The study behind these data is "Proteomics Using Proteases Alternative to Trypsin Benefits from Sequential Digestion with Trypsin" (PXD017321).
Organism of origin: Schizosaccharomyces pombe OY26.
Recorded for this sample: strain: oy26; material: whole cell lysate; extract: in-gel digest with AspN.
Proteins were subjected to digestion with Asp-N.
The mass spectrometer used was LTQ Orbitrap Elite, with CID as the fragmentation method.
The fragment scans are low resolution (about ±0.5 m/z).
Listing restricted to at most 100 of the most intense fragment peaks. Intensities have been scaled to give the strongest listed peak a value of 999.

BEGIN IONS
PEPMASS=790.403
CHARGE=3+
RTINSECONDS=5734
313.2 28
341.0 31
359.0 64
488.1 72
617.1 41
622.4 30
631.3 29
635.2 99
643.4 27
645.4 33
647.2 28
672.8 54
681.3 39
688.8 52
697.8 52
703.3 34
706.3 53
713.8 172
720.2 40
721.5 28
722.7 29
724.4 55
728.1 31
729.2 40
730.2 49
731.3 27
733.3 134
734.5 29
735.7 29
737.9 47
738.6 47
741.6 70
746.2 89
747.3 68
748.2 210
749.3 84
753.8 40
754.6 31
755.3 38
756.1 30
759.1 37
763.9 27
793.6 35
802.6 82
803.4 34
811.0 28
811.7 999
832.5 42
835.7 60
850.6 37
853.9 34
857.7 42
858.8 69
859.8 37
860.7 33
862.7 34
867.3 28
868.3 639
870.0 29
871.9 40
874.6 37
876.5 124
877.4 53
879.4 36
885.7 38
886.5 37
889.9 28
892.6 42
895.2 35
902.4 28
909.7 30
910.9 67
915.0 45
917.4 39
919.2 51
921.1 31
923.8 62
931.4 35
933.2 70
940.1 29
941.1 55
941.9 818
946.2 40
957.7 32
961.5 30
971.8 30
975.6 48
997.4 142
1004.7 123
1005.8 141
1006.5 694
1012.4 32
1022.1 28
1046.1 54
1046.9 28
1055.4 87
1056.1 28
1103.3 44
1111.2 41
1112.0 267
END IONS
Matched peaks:
811.7,y15^2+
941.9,y17^2+
1006.5,y18^2+
868.3,y16^2+
1112.0,b20^2+
748.2,b6
713.8,y13^2+
997.4,y18-18^2+ or y18-17^2+
733.3,y19^3+
876.5,y8
1004.7,b18^2+
635.2,b5
746.2,y20-18^3+
1055.4,b19^2+
749.3,b6 iso1
802.6,y15-18^2+
488.1,b4
359.0,b3
877.4,y8 iso1
706.3,y6
Top candidate: DGWEFIPVHGQQVGIRTSTLE
Confidence: 0.99
Alternative assignments: none in contention
PTMs: none
Calculated mass: 2368.1812 Da
Bonds covered: 11 of 20
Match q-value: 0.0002
Protein match: Importin subunit beta-3 (sal3, O74476)
Species: Schizosaccharomyces pombe
Order not fixed by the main ion series: D1-G2, P7-V8, H9-V13, G14-I15, R16-S18